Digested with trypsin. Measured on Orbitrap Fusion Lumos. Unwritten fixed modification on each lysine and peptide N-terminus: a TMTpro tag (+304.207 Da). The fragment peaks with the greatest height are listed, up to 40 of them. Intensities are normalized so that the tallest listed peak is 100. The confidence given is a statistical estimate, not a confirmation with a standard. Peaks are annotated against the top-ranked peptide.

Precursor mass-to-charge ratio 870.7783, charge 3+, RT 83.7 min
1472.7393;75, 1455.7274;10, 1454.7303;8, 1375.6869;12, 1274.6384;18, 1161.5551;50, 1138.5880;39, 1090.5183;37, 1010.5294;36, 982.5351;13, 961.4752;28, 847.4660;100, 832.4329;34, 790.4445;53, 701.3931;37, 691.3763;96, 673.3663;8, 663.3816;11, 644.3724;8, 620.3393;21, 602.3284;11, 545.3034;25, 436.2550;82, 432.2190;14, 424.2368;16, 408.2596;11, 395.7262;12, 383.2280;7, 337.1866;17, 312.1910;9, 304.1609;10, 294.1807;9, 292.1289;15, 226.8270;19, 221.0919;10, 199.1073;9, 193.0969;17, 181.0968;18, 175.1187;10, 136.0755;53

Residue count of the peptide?
21 residues.

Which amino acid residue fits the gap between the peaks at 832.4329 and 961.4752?
A difference of 129.0423 is observed; it matches glutamate (E), residue mass 129.0426.

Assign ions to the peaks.
  175.1187 y1 +R
  304.1609 y2 +E
  432.2190 y3 +Q
  545.3034 y4 +L
  644.3724 y5 +V
  701.3931 y6 +G
  832.4329 y7 +M
  961.4752 y8 +E
  1090.5183 y9 +E
  1161.5551 y10 +A
  1274.6384 y11 +L
  1375.6869 y12 +T
  1472.7393 y13 +P
  436.2550 b1 +M
  620.3393 b3 +PS
  691.3763 b4 +A
  790.4445 b5 +V
  847.4660 b6 +G
  1010.5294 b7 +Y
  1138.5880 b8 +Q
  1454.7303 y13-H2O
  602.3284 b3-H2O
  673.3663 b4-H2O
  408.2596 a1
  663.3816 a4
  982.5351 a7
  181.0968 internal PT-H2O
  193.0969 internal GY-CO
  199.1073 internal PT
  221.0919 internal GY
  292.1289 internal YQ
  294.1807 internal PTL-H2O
  312.1910 internal PTL
  383.2280 internal PTLA
  136.0755 imm(Y)
  1455.7274 y13-H2O iso1

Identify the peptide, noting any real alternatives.
#1 MPSAVGYQPTLAEEMGVLQER: 0.99

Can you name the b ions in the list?
b1, b3, b4, b5, b6, b7 and b8.

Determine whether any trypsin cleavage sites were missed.
It has none.

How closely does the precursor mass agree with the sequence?
Calc. m/z 870.7791, error -0.9 ppm.